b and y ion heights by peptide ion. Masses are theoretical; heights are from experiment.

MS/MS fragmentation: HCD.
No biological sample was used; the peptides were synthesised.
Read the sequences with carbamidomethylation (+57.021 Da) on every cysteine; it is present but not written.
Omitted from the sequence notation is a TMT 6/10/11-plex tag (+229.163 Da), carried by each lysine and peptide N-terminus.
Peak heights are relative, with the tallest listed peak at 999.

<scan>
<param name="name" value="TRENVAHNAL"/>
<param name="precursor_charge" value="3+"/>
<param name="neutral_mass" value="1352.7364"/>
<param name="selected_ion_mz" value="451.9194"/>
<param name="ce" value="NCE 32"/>
<productMz>519.288 450.759 576.310 900.510 415.240 132.102 203.139 611.828 365.706</productMz>
<rel>999 539 230 100 60 40 40 30 20</rel>
<annotation>"b7^2+" "b6^2+" "b8^2+" "b6" "b5^2+" "y1" "y2" "b9^2+" "b4^2+"</annotation>
</scan>

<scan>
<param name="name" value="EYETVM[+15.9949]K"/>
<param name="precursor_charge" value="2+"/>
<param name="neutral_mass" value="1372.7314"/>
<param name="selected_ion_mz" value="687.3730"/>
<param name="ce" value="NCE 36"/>
<productMz>359.213 651.319 752.366 851.435 376.276 522.276 523.311 723.427 1015.533 852.470 622.380 998.470</productMz>
<rel>999 929 699 659 509 460 180 180 180 140 90 90</rel>
<annotation>"b1" "b3" "b4" "b5" "y1" "b2" "y2" "y4" "y6" "y5" "y3" "b6"</annotation>
</scan>

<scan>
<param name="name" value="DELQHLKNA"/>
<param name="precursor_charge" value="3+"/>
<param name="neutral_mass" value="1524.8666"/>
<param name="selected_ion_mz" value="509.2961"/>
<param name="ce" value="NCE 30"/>
<productMz>426.724 561.356 715.382 406.253 483.266 674.440 474.240 587.324 470.282 345.197 811.499 526.824 852.441 204.098 591.346 661.895</productMz>
<rel>999 490 400 390 260 240 190 170 130 90 70 30 30 20 20 10</rel>
<annotation>"b5^2+" "y3" "b4" "y5^2+" "b6^2+" "y4" "b2" "b3" "y6^2+" "b1" "y5" "y7^2+" "b5" "y2" "y8^2+" "b7^2+"</annotation>
</scan>

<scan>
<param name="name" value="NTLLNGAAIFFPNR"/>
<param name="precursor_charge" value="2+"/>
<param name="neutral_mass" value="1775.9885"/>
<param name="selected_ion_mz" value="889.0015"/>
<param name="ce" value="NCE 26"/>
<productMz>671.429 558.345 386.215 1106.574 445.261 344.213 1219.658 1097.652 1391.788 175.119 992.531 680.352 785.472 984.568 1244.720 533.283 913.530 864.473 1433.790 793.436 1332.742 842.493 935.510 1602.884</productMz>
<rel>999 639 539 509 460 430 400 350 350 340 330 320 300 300 290 260 250 210 200 190 170 150 90 90</rel>
<annotation>"b4" "b3" "y3" "y10" "b2" "b1" "y11" "b9" "b11" "y1" "y9" "y5" "b5" "b8" "b10" "y4" "b7" "y7" "y13" "y6" "y12" "b6" "y8" "b13"</annotation>
</scan>

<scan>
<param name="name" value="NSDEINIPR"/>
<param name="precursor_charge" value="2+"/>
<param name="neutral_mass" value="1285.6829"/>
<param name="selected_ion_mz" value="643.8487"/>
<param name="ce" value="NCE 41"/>
<productMz>675.315 902.442 546.272 272.172 741.425 788.399 175.119 612.383 344.213 385.256 431.245 499.299 943.484 856.452 1015.526</productMz>
<rel>999 639 629 559 430 400 300 240 210 110 100 90 90 60 50</rel>
<annotation>"b4" "b6" "b3" "y2" "y6" "b5" "y1" "y5" "b1" "y3" "b2" "y4" "y8" "y7" "b7"</annotation>
</scan>

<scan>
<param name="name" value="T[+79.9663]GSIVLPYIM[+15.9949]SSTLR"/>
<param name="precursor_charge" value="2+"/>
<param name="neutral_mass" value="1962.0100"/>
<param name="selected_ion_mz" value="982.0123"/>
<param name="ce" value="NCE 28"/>
<productMz>880.474 411.184 1083.550 767.390 1196.634 1552.840 668.322 1295.703 175.119 555.238 1408.787 823.434 468.206 563.315 476.283 710.350 1140.590 1253.674 1495.819 288.203</productMz>
<rel>999 859 849 799 420 350 260 260 240 200 110 90 80 80 70 70 70 70 70 40</rel>
<annotation>"b6" "b1" "y9" "b5" "y10" "y14" "b4" "y11" "y1" "b3" "y12" "y7" "b2" "y5" "y4" "y6" "b8" "b9" "y13" "y2"</annotation>
</scan>

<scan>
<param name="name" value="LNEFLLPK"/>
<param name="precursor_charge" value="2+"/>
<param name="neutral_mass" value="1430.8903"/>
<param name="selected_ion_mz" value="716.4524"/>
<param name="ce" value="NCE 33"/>
<productMz>473.328 959.576 846.492 343.254 733.408 586.340 586.413 699.497 457.297 1089.651 376.276 975.608</productMz>
<rel>999 380 280 200 190 150 150 120 80 80 70 30</rel>
<annotation>"y2" "b6" "b5" "b1" "b4" "b3" "y3" "y4" "b2" "y7" "y1" "y6"</annotation>
</scan>

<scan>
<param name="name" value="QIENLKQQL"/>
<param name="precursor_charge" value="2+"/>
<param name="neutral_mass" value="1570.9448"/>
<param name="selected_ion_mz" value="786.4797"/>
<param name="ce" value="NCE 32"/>
<productMz>720.932 358.229 656.903 592.874 471.313 1214.731 600.355 972.604 1101.646 745.477 827.482 714.398 858.561 1184.740</productMz>
<rel>999 619 609 440 310 310 300 240 240 220 220 210 100 50</rel>
<annotation>"b8^2+" "b1" "b7^2+" "b6^2+" "b2" "y8" "b3" "y6" "y7" "y4" "b5" "b4" "y5" "b6"</annotation>
</scan>

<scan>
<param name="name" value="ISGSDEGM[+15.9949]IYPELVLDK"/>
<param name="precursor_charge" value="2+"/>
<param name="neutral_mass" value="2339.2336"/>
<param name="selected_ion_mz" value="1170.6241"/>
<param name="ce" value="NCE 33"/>
<productMz>376.276 1042.635 689.367 343.254 604.387 491.303 818.409 1205.698 703.455 430.286 1298.614 816.539 1135.550 1022.466 875.431 574.340 487.308 1318.782 945.582 1522.839 1524.709 1637.793 1651.881</productMz>
<rel>999 410 370 290 270 230 150 150 120 110 110 100 100 90 70 60 50 40 20 20 10 10 10</rel>
<annotation>"y1" "y7" "b5" "b1" "y3" "y2" "b6" "y8" "y4" "b2" "b10" "y5" "b9" "b8" "b7" "b4" "b3" "y9" "y6" "y11" "b12" "b13" "y12"</annotation>
</scan>

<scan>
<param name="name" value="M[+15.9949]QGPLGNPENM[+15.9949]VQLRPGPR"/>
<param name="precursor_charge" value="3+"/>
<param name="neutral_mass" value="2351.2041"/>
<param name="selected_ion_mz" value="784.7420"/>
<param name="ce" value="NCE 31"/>
<productMz>426.246 943.487 592.322 924.481 988.510 377.206 963.990 562.286 895.970 772.422 505.264 705.370 1169.582 175.119 790.902 829.444 461.783 412.248 1089.553 272.172 291.677 348.219 535.300 823.490 582.347 922.558 1283.625</productMz>
<rel>999 685 657 371 371 342 314 285 257 228 200 200 200 171 143 143 114 86 86 57 57 57 57 57 29 29 29</rel>
<annotation>"y4" "b7" "y10^2+" "y17^2+" "y18^2+" "b1" "b15^2+" "b3" "y16^2+" "b5" "b2" "y12^2+" "b9" "y1" "y14^2+" "b6" "y8^2+" "y7^2+" "b18^2+" "y2" "y5^2+" "y6^2+" "y9^2+" "y7" "y5" "y8" "b10"</annotation>
</scan>